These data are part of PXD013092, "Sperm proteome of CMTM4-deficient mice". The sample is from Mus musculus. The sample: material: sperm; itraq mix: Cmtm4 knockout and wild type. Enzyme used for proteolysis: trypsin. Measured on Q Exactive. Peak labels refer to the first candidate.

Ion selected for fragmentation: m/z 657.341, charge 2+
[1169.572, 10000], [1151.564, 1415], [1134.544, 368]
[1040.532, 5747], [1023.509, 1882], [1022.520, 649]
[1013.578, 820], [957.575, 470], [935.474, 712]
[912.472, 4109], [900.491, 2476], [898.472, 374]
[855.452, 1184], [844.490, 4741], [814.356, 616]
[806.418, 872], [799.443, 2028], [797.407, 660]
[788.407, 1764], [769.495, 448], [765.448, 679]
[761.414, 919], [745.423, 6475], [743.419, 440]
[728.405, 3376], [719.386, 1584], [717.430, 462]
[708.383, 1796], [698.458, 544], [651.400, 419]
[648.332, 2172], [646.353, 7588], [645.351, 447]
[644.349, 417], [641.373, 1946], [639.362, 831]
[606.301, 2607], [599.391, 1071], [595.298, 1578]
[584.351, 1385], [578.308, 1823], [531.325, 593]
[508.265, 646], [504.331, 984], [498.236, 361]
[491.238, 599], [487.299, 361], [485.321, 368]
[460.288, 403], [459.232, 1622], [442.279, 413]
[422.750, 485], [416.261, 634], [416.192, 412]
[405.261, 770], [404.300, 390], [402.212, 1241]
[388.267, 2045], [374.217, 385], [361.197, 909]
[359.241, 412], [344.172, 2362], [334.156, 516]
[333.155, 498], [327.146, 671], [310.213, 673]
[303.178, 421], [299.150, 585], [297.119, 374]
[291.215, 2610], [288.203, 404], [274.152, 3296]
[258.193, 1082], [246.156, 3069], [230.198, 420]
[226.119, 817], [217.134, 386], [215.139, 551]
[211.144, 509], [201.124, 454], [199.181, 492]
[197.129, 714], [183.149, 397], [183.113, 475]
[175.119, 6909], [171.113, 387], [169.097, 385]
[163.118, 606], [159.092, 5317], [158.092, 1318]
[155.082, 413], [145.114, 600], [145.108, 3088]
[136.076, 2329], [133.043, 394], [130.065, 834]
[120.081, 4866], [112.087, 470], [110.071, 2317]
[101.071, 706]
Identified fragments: 175.119 = y1, 361.197 = y2, 508.265 = y3, 595.298 = y4, 708.383 = y5, 855.452 = y6, 912.472 = y7, 1040.532 = y8, 274.152 = b1, 402.212 = b2, 459.232 = b3, 606.301 = b4, 719.386 = b5, 806.418 = b6, 158.092 = y1-NH3, 344.172 = y2-NH3, 491.238 = y3-NH3, 1022.520 = y8-H2O, 1023.509 = y8-NH3, 788.407 = b6-H2O, 935.474 = b7-H2O, 246.156 = a1, 374.217 = a2, 578.308 = a4, 648.332 = precursor-H2O++, 183.113 = internal LS-H2O, 201.124 = internal LS, 333.155 = internal QGF, 334.156 = internal FW, 101.071 = imm. Q, 112.087 = imm. R-NH3, 120.081 = imm. F, 159.092 = imm. W, 145.108 = tag ion
Match: [+144.1021]-EQGFLSFWR - very strong, 99%
Theoretical neutral mass: 1312.6686 Da | Matched intensity: 46% | Observed mass: 1312.667 Da